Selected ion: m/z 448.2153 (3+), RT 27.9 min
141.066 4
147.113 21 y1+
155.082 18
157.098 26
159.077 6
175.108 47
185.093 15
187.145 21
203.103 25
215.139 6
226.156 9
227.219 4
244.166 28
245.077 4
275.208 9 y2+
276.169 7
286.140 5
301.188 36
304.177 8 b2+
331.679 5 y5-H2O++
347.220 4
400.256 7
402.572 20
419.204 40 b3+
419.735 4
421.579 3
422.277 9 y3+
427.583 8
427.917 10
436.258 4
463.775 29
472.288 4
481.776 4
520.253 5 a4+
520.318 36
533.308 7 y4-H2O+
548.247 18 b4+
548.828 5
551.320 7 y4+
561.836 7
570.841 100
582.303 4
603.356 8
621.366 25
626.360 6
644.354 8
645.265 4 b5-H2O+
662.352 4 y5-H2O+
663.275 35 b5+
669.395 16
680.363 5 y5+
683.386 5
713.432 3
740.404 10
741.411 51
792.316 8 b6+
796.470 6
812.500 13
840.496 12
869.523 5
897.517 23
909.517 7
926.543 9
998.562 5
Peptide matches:
  RFDEDEEFKK, 99%
PTMs: none | Calculated mass: 1341.6201 Da | Precursor mass error: +3.0 ppm | Share of listed intensity explained: 21% | Cleavages seen: 8 of 9 | Species: Danio rerio | Precursor neutral mass: 1341.624 Da | Stretches of unproven order: R1-F2
Likely interfering peptide: TTTITRPTAVGPK, 3+, precursor 448.26. Ions: b2+ at 203.103, y2+ at 244.166, y3+ at 301.188, y4+ at 400.256, y7+ at 669.395, y9+ at 926.543

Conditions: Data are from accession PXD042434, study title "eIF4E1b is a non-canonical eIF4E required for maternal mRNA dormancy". Taxon: Danio rerio. Digestion enzyme: trypsin. For these spectra the fragmentation method was HCD.